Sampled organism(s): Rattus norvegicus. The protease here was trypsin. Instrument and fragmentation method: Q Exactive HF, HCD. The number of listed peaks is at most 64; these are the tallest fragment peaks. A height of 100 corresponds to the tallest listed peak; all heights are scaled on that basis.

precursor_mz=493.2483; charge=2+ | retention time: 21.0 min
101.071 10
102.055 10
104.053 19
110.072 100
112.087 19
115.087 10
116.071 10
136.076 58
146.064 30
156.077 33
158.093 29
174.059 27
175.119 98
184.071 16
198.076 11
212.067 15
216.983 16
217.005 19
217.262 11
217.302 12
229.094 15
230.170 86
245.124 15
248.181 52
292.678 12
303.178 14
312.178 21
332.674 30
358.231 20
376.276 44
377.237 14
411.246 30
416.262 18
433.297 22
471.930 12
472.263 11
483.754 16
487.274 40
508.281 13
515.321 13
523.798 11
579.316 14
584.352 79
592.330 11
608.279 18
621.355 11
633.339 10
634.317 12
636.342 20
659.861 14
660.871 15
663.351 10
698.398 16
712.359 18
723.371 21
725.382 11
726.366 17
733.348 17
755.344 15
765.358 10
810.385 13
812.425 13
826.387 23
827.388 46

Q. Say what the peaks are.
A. 175.119 y1 +R, 303.178 y2 +Q, 416.262 y3 +I, 584.352 y5 +PA, 292.678 y5²⁺, 698.398 y6 +N, 174.059 b1 +(ac)-M, 158.093 y1-NH3, 146.064 a1, 101.071 Q immonium, 104.053 M immonium, 112.087 R-NH3 immonium

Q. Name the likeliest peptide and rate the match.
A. (ac)-MNNPAIQR
Est. probability: 99%

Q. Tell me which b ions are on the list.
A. b1.

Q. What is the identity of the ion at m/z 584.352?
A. The signal at m/z 584.352 corresponds to y5, namely the last 5 residues (PAIQR), charge 1+.